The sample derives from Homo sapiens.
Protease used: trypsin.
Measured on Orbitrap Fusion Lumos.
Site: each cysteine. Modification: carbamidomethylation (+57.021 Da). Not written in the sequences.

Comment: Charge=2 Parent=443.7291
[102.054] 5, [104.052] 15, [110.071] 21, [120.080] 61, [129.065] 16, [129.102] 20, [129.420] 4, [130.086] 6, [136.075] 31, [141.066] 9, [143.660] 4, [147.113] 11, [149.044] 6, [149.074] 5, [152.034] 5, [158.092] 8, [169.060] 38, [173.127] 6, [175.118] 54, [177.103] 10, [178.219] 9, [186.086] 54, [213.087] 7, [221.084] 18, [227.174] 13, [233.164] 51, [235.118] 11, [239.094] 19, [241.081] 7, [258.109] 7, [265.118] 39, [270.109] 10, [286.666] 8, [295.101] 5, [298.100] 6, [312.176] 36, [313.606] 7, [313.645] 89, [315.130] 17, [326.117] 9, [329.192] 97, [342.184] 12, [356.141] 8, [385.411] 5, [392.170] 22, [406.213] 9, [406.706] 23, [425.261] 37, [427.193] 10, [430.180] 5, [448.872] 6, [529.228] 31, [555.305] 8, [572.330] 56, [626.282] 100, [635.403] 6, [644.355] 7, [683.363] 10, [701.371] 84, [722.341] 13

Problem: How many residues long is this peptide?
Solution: Residue count: 7.

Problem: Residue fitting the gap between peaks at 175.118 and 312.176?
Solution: Subtraction gives 137.058, which matches the residue mass of histidine (H) (137.059).

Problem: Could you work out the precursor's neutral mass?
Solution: (m/z − 1.00728) × 2 = 885.444 Da.

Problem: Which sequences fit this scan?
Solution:
1) GQEFLHR [very high]

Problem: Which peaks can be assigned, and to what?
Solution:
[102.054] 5 Imm-E, [104.052] 15 unknown, [110.071] 21 Imm-H, [120.080] 61 Imm-F, [129.065] 16 unknown, [129.102] 20 unknown, [129.420] 4 unknown, [130.086] 6 unknown, [136.075] 31 unknown, [141.066] 9 unknown, [143.660] 4 unknown, [147.113] 11 unknown, [149.044] 6 unknown, [149.074] 5 unknown, [152.034] 5 unknown, [158.092] 8 a2, [169.060] 38 b2-NH3, [173.127] 6 unknown, [175.118] 54 y1, [177.103] 10 unknown, [178.219] 9 unknown, [186.086] 54 b2, [213.087] 7 unknown, [221.084] 18 unknown, [227.174] 13 unknown, [233.164] 51 unknown, [235.118] 11 unknown, [239.094] 19 unknown, [241.081] 7 unknown, [258.109] 7 int. QE, [265.118] 39 unknown, [270.109] 10 unknown, [286.666] 8 y4^2, [295.101] 5 unknown, [298.100] 6 b3-NH3, [312.176] 36 y2, [313.606] 7 unknown, [313.645] 89 unknown, [315.130] 17 b3, [326.117] 9 unknown, [329.192] 97 unknown, [342.184] 12 y5-H2O^2, [356.141] 8 unknown, [385.411] 5 unknown, [392.170] 22 unknown, [406.213] 9 y6-H2O^2, [406.706] 23 y6-NH3^2, [425.261] 37 y3, [427.193] 10 unknown, [430.180] 5 unknown, [448.872] 6 unknown, [529.228] 31 unknown, [555.305] 8 y4-NH3, [572.330] 56 y4, [626.282] 100 unknown, [635.403] 6 unknown, [644.355] 7 unknown, [683.363] 10 y5-H2O, [701.371] 84 y5, [722.341] 13 unknown

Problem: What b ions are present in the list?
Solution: b2 and b3.